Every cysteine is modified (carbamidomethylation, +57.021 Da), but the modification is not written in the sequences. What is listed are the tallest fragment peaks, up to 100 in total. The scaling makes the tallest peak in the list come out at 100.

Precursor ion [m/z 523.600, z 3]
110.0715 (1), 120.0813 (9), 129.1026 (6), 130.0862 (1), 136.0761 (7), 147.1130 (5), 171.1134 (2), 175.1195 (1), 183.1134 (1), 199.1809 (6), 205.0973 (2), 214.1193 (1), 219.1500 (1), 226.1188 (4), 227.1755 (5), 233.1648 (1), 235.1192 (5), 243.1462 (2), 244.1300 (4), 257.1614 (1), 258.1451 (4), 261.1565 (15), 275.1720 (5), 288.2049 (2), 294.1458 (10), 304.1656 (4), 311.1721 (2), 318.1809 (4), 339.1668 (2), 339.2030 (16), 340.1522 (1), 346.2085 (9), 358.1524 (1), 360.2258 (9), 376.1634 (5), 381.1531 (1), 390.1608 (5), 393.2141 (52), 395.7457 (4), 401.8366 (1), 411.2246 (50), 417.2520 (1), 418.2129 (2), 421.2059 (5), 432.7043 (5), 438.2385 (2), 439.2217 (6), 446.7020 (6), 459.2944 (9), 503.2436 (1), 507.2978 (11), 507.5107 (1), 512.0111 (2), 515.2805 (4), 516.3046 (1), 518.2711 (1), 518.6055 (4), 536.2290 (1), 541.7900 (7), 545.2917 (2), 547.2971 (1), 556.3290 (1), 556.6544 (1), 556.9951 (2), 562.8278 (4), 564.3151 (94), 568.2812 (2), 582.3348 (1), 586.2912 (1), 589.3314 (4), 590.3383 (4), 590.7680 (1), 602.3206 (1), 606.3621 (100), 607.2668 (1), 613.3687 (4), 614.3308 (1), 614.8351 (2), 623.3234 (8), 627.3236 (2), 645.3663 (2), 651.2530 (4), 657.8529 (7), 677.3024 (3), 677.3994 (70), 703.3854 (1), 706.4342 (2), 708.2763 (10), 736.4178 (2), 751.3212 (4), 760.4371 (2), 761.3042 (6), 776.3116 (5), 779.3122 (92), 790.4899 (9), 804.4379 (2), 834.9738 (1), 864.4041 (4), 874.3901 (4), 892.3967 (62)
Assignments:
m/z 147.1130: y1
m/z 261.1565: y2
m/z 360.2258: y3
m/z 507.2978: y4
m/z 564.3151: y5
m/z 677.3994: y6
m/z 339.2030: y6(2+)
m/z 790.4899: y7
m/z 395.7457: y7(2+)
m/z 235.1192: b2
m/z 536.2290: b4
m/z 651.2530: b5
m/z 708.2763: b6
m/z 779.3122: b7
m/z 390.1608: b7(2+)
m/z 892.3967: b8
m/z 446.7020: b8(2+)
m/z 503.2436: b9(2+)
m/z 129.1026: y1-H2O
m/z 130.0862: y1-NH3
m/z 243.1462: y2-H2O
m/z 244.1300: y2-NH3
m/z 761.3042: b7-H2O
m/z 381.1531: b7-H2O(2+)
m/z 874.3901: b8-H2O
m/z 751.3212: a7
m/z 864.4041: a8
m/z 171.1134: int LG
m/z 199.1809: int IL-CO
m/z 205.0973: int GF
m/z 214.1193: int VN
m/z 227.1755: int IL
m/z 304.1656: int GFV
m/z 318.1809: int LGF
m/z 417.2520: int LGFV
m/z 418.2129: int GFVN
m/z 110.0715: Imm-H
m/z 120.0813: Imm-F
Assignment: PHWN(+0.98)DGAILGFVNK [0.99]
PTMs: deamidation on N4 | Elemental formula: C73H105N19O20 | Backbone bonds with an ion: 11 of 13 | Residues the ladder does not order: P1-H2, W3-N4

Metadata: The biological source of the sample is Homo sapiens. Proteolysis: trypsin. MS/MS fragmentation: HCD.